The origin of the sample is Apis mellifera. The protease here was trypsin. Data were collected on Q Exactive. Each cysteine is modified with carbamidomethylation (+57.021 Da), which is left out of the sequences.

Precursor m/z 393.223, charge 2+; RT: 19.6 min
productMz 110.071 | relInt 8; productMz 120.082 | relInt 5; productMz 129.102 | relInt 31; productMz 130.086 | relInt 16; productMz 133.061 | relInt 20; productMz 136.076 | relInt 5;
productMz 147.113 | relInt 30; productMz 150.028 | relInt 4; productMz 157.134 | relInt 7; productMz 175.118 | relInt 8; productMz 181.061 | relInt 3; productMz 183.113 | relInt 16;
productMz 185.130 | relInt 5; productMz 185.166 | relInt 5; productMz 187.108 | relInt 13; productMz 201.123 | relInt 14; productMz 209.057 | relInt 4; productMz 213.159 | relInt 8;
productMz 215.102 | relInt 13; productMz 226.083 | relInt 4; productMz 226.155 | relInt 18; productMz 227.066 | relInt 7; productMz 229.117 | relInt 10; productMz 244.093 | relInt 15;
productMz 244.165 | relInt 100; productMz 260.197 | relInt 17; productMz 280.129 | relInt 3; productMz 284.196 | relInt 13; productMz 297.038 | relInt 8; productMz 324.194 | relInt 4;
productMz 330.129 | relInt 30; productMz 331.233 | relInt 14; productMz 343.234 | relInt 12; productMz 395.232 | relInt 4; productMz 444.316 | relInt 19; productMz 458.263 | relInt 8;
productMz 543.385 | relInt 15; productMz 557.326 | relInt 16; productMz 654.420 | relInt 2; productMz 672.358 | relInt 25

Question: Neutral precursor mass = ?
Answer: The m/z less the proton mass (1.00728), all multiplied by 2, is 784.431 Da.

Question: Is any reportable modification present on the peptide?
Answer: The answer is no.

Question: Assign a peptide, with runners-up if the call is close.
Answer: LDVDVPK 0.99

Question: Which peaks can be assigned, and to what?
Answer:
- 244.165: y2
- 129.102: y1-H2O
- 147.113: y1
- 330.129: internal-DVD
- 672.358: y6
- 226.155: y2-H2O
- 557.326: y5
- 130.086: y1-NH3
- 201.123: a2
- 215.102: internal-DV
- 187.108: internal-DV-CO
- 343.234: y3
- 229.117: b2
- 458.263: y4